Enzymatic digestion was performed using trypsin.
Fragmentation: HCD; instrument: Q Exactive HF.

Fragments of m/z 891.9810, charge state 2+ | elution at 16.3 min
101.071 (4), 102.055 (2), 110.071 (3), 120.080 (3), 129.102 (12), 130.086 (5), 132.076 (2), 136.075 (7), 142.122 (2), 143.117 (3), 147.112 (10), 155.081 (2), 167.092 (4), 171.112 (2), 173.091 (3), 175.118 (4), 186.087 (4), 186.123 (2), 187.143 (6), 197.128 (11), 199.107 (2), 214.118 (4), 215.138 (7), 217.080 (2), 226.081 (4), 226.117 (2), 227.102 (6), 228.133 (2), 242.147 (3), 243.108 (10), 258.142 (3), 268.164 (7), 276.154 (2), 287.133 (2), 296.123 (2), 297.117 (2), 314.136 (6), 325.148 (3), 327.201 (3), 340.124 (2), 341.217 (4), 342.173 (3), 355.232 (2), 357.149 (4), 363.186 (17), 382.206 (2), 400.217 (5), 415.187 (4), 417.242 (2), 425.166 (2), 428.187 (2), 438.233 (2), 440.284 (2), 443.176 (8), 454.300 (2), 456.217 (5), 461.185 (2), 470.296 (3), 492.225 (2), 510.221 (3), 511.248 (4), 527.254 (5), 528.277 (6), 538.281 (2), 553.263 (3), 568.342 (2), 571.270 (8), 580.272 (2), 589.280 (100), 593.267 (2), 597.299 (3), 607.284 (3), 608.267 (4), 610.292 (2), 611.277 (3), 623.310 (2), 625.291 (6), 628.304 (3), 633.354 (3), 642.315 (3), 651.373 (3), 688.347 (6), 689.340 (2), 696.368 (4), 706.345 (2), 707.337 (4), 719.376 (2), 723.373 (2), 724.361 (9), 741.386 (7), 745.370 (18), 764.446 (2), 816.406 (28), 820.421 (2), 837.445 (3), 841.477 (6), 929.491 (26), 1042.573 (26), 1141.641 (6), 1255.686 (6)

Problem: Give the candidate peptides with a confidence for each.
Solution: LTANQNVIIAGVPESEK, probability 0.99

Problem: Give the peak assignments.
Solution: 589.280 = y5, 816.406 = y8, 929.491 = y9, 1042.573 = y10, 745.370 = y7, 363.186 = y3, 129.102 = y1-H2O, 197.128 = b2-H2O, 147.112 = y1, 243.108 = internal-NQ, 724.361 = b7-NH3, 443.176 = internal-PESE, 571.270 = y5-H2O, 268.164 = b3-H2O, 215.138 = b2, 741.386 = b7, 625.291 = b6-NH3, 227.102 = internal-PE, 1141.641 = y11, 1255.686 = y12, 688.347 = y6, 187.143 = a2, 528.277 = b5, 456.217 = internal-NQNV, 130.086 = y1-NH3, 400.217 = b4, 357.149 = internal-NQN, 341.217 = internal-IAGV, 101.071 = Q immonium, 214.118 = internal-NV, 511.248 = b5-NH3, 186.087 = internal-AN, 173.091 = internal-TA, 342.173 = internal-QNV, 327.201 = internal-NVI, 837.445 = b8-NH3, 642.315 = b6, 242.147 = internal-IAG, 258.142 = y2-H2O, 287.133 = internal-TAN, 228.133 = internal-AGV, 723.373 = b7-H2O, 199.107 = internal-PE-CO, 217.080 = internal-ES, 492.225 = y4, 428.187 = internal-ANQN, 186.123 = internal-NV-CO, 276.154 = y2, 102.055 = E immonium, 355.232 = internal-IIAG, 440.284 = internal-NVII, 155.081 = internal-TA-H2O, 382.206 = b4-H2O

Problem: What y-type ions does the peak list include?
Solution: y1, y2, y3, y4, y5, y6, y7, y8, y9, y10, y11 and y12.